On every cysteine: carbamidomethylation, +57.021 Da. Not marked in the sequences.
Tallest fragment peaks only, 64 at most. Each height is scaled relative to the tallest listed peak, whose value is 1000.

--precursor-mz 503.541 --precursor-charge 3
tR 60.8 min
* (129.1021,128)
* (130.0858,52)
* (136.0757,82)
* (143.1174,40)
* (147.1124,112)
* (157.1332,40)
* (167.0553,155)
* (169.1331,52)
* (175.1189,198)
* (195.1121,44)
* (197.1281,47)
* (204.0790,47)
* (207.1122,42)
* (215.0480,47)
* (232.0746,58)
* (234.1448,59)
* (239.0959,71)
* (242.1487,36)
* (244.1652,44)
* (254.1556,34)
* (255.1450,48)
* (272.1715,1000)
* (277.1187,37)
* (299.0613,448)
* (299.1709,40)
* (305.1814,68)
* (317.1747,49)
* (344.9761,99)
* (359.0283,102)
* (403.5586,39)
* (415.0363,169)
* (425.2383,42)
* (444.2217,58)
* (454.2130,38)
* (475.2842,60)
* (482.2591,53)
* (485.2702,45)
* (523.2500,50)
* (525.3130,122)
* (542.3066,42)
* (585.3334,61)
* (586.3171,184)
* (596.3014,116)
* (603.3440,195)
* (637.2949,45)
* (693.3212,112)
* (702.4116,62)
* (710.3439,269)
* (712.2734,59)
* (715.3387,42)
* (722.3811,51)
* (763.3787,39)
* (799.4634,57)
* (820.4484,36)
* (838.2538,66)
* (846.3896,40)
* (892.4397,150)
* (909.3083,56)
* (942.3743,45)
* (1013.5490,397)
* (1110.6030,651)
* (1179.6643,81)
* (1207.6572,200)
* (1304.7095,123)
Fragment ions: 175.12 [y1], 272.17 [y2], 715.34 [y6], 846.39 [y7], 232.07 [b2], 909.31 [b7], 255.15 [y2-NH3], 204.08 [a2]
Sequence: ACFM[Oxidation]HMDVNDPR (prob. 0.80); else ACFMHM[Oxidation]DVNDPR (prob. 0.20)
Precursor neutral mass: 1507.601 Da

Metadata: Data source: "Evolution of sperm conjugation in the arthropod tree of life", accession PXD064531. The sample: organism: Cuerna striata; material: spermatostyles (pooled from several males); extract: SDS-PAGE gel slice, in-gel tryptic digest; fraction: gel slice 4. Proteolytic enzyme: trypsin. Mass spectrometer used: Orbitrap Fusion Lumos.